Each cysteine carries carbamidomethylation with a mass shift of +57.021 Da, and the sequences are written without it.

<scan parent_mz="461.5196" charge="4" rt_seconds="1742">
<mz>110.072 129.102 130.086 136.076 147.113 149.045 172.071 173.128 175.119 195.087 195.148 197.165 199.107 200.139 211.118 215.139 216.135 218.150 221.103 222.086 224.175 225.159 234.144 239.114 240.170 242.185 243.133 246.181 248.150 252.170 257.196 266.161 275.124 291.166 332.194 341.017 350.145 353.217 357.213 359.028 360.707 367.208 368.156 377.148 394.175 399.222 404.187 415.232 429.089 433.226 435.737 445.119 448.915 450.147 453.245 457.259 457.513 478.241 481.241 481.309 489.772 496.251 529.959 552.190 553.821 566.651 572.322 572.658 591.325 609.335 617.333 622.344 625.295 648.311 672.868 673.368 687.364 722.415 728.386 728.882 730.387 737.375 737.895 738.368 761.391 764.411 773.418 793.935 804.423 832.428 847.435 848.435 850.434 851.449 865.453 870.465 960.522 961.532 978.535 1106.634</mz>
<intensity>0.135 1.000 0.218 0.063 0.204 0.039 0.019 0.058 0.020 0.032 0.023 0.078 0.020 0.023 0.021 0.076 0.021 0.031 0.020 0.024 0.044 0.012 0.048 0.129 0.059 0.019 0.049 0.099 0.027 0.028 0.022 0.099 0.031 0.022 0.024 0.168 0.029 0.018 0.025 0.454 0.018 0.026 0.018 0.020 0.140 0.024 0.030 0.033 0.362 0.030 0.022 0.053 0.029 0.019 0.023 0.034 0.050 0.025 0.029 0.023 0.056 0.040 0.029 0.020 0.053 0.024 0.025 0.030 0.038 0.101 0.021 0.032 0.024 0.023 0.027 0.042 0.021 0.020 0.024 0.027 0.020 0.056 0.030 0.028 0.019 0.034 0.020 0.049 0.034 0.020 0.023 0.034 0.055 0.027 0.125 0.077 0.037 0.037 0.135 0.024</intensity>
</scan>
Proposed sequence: KKIETHKLTFRENAK
Reliability: very strong
Modifications: none
Calculated mass: 1842.0476 Da
Mass error: +0.9 ppm
Backbone bonds with an ion: 12 of 14
Peak annotations:
* 110.072 = imm. H
* 129.102 = b2 2+
* 130.086 = y1-NH3
* 147.113 = y1
* 200.139 = y2-H2O
* 211.118 = internal-TH-CO
* 215.139 = internal-LT
* 218.150 = y2
* 221.103 = internal-TH-H2O
* 239.114 = internal-TH
* 240.170 = b2-NH3
* 242.185 = internal-KI
* 243.133 = internal-IE
* 257.196 = b2
* 266.161 = internal-HK
* 332.194 = y3
* 350.145 = internal-ETH-H2O
* 360.707 = b6-NH3 2+
* 367.208 = internal-THK
* 368.156 = internal-ETH
* 415.232 = y10 3+
* 433.226 = y7 2+
* 448.915 = y11 3+
* 457.259 = prec-NH3 4+
* 457.513 = prec-NH3 4+ iso1
* 481.241 = internal-IETH
* 481.309 = b4-H2O
* 489.772 = y8 2+
* 496.251 = internal-ETHK
* 553.821 = y9 2+
* 572.322 = y14 3+
* 572.658 = y14 3+ iso1
* 617.333 = y5
* 622.344 = y10 2+
* 672.868 = y11 2+
* 673.368 = y11 2+ iso1
* 728.386 = y12-H2O 2+
* 728.882 = y12-NH3 2+
* 764.411 = y6
* 793.935 = y13 2+
* 847.435 = y7-H2O
* 848.435 = y7-NH3
* 865.453 = y7
* 960.522 = y8-H2O
* 961.532 = y8-H2O iso1
* 978.535 = y8
* 1106.634 = y9

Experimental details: Species of origin: Homo sapiens. The data were collected using HCD fragmentation.